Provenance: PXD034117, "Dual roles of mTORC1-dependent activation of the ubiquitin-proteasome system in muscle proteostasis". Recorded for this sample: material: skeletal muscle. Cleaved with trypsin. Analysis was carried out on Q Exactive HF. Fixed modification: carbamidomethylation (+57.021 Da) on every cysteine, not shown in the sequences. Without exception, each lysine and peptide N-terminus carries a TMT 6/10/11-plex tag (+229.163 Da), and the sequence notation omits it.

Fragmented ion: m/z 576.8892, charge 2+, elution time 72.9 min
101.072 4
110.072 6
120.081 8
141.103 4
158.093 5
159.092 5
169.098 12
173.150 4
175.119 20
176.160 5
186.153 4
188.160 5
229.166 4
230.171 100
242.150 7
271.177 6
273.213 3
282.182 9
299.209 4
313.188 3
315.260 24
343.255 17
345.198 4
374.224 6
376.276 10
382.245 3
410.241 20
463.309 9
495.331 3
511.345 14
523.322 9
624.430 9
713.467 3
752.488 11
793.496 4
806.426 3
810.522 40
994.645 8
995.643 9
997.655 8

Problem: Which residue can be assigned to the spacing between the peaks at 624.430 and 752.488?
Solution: The step is 128.058; glutamine (Q) has residue mass 128.059 and matches it.

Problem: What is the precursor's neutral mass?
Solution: Applying (m/z − 1.00728) × 2 yields 1151.764 Da.

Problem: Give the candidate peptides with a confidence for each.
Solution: {"IPALQILR": "99%"}

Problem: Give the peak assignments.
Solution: 230.171 cleaved tag | 810.522 y7 | 315.260 a1 | 175.119 y1 | 410.241 internal-PALQ | 343.255 b1 | 511.345 b3 | 752.488 b5 | 282.182 internal-PAL | 624.430 b4 | 523.322 internal-PALQI | 271.177 y2-NH3 | 158.093 y1-NH3 | 101.072 Imm-Q | 793.496 y7-NH3 | 713.467 y6 | 313.188 internal-ALQ

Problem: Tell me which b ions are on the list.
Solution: b1, b3, b4 and b5.

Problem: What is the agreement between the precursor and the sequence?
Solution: Expected m/z 576.8869; deviation +3.9 ppm.

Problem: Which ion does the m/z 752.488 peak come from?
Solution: At m/z 752.488: b5, corresponding to the first 5 residues (IPALQ), charge 1+.

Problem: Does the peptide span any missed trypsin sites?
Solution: Missed sites: 0.